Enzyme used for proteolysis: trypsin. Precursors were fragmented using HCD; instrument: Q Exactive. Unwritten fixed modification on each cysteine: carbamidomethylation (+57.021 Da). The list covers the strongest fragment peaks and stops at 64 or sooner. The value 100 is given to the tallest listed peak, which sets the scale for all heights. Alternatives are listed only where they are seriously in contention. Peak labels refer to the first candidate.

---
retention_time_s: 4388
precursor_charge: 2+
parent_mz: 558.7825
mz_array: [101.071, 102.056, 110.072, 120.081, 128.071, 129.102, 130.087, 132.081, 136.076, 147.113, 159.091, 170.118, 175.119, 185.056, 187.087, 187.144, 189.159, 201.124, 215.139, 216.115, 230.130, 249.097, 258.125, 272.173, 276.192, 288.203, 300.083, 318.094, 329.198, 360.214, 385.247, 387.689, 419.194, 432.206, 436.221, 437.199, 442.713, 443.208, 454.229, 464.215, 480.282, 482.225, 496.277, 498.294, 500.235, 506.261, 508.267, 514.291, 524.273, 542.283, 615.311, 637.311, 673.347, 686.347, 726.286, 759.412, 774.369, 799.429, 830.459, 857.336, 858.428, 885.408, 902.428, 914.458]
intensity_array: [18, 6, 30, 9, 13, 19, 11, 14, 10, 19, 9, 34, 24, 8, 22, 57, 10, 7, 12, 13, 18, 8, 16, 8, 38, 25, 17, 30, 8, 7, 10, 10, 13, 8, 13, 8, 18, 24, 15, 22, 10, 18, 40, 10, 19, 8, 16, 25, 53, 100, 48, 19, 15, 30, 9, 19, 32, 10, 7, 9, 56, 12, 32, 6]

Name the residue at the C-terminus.
It is arginine (R).

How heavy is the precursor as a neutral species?
1115.550 Da, from (m/z − 1.00728) × 2.

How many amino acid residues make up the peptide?
It has 8 residues.

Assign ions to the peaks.
imm(Q): 101.071
imm(E): 102.056
imm(H): 110.072
imm(F): 120.081
imm(W): 159.091
y1: 175.119
a2: 187.144
b2: 215.139
y5++: 387.689
y6-H2O++: 442.713
y6-NH3++: 443.208
y3: 508.267
y4: 637.311
y5: 774.369
y6-NH3: 885.408
y6: 902.428

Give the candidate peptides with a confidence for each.
TIQHEWFR 0.90; TLQHEWFR 0.10
Leucine and isoleucine cannot be told apart here.

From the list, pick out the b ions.
b2.

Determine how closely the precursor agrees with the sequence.
The computed m/z is 558.7829; the error is therefore -0.7 ppm.